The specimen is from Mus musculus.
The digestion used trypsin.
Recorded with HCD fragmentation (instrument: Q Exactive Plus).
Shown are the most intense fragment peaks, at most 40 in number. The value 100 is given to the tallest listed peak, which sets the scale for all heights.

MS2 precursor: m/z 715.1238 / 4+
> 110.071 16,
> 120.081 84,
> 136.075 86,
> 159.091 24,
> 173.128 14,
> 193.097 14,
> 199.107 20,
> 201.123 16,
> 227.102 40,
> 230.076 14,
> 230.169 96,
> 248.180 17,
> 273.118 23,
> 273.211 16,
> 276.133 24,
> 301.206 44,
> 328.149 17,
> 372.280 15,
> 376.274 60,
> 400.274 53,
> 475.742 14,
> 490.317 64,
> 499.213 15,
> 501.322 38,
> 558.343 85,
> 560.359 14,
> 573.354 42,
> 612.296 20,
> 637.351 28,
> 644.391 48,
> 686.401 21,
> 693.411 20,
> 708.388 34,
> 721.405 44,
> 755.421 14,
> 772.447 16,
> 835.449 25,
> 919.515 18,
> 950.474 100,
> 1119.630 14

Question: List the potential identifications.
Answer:
#1 [+229.1629]-AVTGYNDPETGNIISLFQAM[+15.9949]NK[+229.1629] | very high

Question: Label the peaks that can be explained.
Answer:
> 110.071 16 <?>,
> 120.081 84 <Imm-F>,
> 136.075 86 <Imm-Y>,
> 159.091 24 <?>,
> 173.128 14 <int VT-CO>,
> 193.097 14 <?>,
> 199.107 20 <int PE-CO>,
> 201.123 16 <int VT>,
> 227.102 40 <int PE>,
> 230.076 14 <int ND>,
> 230.169 96 <cleaved tag>,
> 248.180 17 <?>,
> 273.118 23 <int TGN>,
> 273.211 16 <a(1)>,
> 276.133 24 <int FQ>,
> 301.206 44 <b(1)>,
> 328.149 17 <int PET>,
> 372.280 15 <a(2)>,
> 376.274 60 <y(1)>,
> 400.274 53 <b(2)>,
> 475.742 14 <?>,
> 490.317 64 <y(2)>,
> 499.213 15 <int PETGN>,
> 501.322 38 <b(3)>,
> 558.343 85 <b(4)>,
> 560.359 14 <?>,
> 573.354 42 <y(3)-CH4SO>,
> 612.296 20 <int PETGNI>,
> 637.351 28 <y(3)>,
> 644.391 48 <y(4)-CH4SO>,
> 686.401 21 <?>,
> 693.411 20 <a(5)>,
> 708.388 34 <y(4)>,
> 721.405 44 <b(5)>,
> 755.421 14 <?>,
> 772.447 16 <y(5)-CH4SO>,
> 835.449 25 <b(6)>,
> 919.515 18 <y(6)-CH4SO>,
> 950.474 100 <b(7)>,
> 1119.630 14 <y(8)-CH4SO>

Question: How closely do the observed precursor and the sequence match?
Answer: The theoretical value, m/z 715.1256, yields a relative error of -2.5 ppm.

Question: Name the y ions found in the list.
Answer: y1, y2, y3 and y4.

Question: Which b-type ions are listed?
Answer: b1, b2, b3, b4, b5, b6 and b7.

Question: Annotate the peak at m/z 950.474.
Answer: m/z 950.474 is due to b(7), that is, the first 7 residues (AVTGYND), charge 1+.